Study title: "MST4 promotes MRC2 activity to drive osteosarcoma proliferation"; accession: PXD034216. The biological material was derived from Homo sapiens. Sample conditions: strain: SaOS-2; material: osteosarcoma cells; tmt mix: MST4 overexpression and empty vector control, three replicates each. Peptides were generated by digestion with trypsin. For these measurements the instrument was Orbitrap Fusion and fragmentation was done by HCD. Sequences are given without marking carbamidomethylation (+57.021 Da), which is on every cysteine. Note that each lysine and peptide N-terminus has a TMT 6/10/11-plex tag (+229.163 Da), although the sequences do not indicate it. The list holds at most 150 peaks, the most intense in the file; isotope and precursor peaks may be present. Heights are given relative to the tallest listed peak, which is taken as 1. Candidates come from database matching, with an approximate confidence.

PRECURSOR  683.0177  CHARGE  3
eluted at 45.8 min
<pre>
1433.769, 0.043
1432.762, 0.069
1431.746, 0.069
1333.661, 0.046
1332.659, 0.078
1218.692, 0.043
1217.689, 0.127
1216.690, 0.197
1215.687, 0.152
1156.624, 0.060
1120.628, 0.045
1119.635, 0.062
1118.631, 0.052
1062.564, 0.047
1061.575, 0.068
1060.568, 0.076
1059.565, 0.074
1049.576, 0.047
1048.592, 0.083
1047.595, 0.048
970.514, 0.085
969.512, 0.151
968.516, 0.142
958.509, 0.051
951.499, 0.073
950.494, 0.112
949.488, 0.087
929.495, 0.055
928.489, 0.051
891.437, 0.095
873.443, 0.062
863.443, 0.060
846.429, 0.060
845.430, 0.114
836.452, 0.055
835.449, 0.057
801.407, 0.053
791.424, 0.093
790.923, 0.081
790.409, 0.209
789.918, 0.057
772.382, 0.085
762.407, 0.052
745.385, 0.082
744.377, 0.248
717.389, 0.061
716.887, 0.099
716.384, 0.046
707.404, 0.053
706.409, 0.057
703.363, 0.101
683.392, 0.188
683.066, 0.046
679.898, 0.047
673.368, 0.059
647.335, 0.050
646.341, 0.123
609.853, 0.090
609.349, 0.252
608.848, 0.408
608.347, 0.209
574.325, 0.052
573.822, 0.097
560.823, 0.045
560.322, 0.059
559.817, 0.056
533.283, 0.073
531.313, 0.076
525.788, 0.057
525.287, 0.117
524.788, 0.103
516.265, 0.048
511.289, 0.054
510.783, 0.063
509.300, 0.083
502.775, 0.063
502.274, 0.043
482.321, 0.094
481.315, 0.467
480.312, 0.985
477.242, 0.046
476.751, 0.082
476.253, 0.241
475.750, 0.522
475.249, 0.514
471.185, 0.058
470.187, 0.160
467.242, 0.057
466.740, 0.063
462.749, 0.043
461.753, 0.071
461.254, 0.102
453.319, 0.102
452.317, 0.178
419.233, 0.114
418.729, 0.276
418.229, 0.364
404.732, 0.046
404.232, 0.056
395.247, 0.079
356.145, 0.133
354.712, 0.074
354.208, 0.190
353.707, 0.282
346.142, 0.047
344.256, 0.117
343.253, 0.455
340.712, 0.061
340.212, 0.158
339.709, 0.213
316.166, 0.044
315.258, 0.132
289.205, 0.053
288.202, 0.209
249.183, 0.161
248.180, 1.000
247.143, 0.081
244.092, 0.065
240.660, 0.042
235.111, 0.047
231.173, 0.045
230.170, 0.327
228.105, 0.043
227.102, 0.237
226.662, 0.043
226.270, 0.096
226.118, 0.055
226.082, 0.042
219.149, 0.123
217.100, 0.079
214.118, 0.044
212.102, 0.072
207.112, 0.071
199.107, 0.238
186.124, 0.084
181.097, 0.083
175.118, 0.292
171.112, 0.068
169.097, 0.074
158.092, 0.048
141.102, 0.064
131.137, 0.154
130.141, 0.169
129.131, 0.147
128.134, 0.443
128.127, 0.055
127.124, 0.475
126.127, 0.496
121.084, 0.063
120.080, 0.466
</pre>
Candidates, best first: {"GMIDGSTPTITPNPNFR": "99%"}
PTMs: only the fixed ones | Formula: C86[13C]4H144N23[15N]O28S | Theoretical neutral mass: 2046.0407 Da | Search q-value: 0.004 | Taxon: Homo sapiens | Observed mass: 2046.031 Da
Peak annotations: 120.080 -> immonium F, 121.084 -> immonium F isotope, 126.127 -> tag reporter, 127.124 -> tag reporter, 128.127 -> tag reporter, 128.134 -> tag reporter, 129.131 -> tag reporter, 130.141 -> tag reporter, 131.137 -> tag reporter, 158.092 -> y1-NH3, 175.118 -> y1, 230.170 -> cleaved tag, 231.173 -> cleaved tag isotope, 418.229 -> b2, 419.233 -> b2 isotope, 516.265 -> y4-NH3, 531.313 -> b3, 533.283 -> y4, 646.341 -> b4, 647.335 -> y5, 703.363 -> b5, 744.377 -> y6, 745.385 -> y6 isotope, 772.382 -> b6-H2O, 790.409 -> b6, 845.430 -> y7, 846.429 -> y7 isotope, 863.443 -> a7, 873.443 -> b7-H2O, 891.437 -> b7, 958.509 -> y8, 1059.565 -> y9, 1060.568 -> y9 isotope, 1061.575 -> y9 2nd isotope, 1156.624 -> y10